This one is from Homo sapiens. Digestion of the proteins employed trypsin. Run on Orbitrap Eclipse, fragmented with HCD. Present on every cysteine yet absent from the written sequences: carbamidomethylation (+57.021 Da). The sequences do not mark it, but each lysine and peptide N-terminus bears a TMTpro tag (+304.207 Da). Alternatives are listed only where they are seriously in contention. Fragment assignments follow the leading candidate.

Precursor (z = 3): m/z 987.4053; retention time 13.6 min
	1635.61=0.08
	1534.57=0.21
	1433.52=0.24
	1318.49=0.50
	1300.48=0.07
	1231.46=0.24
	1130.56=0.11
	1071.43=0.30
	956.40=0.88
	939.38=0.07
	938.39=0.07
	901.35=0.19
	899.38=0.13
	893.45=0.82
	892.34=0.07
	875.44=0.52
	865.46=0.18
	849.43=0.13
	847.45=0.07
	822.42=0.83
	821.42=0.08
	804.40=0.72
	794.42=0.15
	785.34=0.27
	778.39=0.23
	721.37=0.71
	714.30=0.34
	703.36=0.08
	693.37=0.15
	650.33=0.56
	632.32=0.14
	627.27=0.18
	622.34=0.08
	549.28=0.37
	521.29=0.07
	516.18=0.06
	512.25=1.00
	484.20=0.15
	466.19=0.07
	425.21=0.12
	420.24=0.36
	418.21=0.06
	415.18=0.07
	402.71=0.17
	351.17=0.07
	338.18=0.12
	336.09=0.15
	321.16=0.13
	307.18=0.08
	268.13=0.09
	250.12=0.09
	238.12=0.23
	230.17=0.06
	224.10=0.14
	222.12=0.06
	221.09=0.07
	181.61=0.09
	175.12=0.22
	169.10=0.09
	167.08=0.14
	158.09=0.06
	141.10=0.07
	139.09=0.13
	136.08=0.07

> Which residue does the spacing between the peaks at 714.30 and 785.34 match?
They sit 71.04 apart, and that matches alanine (A) (residue mass 71.04).

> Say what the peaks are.
* 136.08 = Y immonium
* 141.10 = AP-CO internal
* 158.09 = y1-NH3
* 169.10 = AP internal
* 175.12 = y1
* 321.16 = y2-NH3
* 336.09 = PAS[Phospho] internal
* 338.18 = y2
* 415.18 = PTTD internal
* 420.24 = b1
* 425.21 = y3
* 512.25 = y4
* 521.29 = a2
* 549.28 = b2
* 622.34 = a3
* 627.27 = y5
* 632.32 = b3-H2O
* 650.33 = b3
* 693.37 = a4
* 703.36 = b4-H2O
* 714.30 = y6
* 721.37 = b4
* 785.34 = y7
* 794.42 = a5
* 804.40 = b5-H2O
* 822.42 = b5
* 865.46 = a6
* 875.44 = b6-H2O
* 893.45 = b6
* 899.38 = y8
* 901.35 = y17-H3PO4²⁺
* 938.39 = y9-H2O
* 939.38 = y9-NH3
* 956.40 = y9
* 1071.43 = y10
* 1130.56 = b9-H3PO4
* 1231.46 = y11
* 1300.48 = y12-H2O
* 1318.49 = y12
* 1433.52 = y13
* 1534.57 = y14
* 1635.61 = y15

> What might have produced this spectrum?
DETATAPAS[Phospho]PTTDSCDGNASDSSYR - 98%

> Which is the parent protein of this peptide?
FYVE, RhoGEF and PH domain-containing protein 4 (FGD4, Q96M96), residues 133 to 157.

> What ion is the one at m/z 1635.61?
Peak m/z 1635.61 -> y15: the last 15 residues (TTDSCDGNASDSSYR), charge 1+.

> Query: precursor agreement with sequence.
Theory gives m/z 987.4069; the error is then -1.6 ppm.

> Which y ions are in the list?
y1, y2, y3, y4, y5, y6, y7, y8, y9, y10, y11, y12, y13, y14 and y15.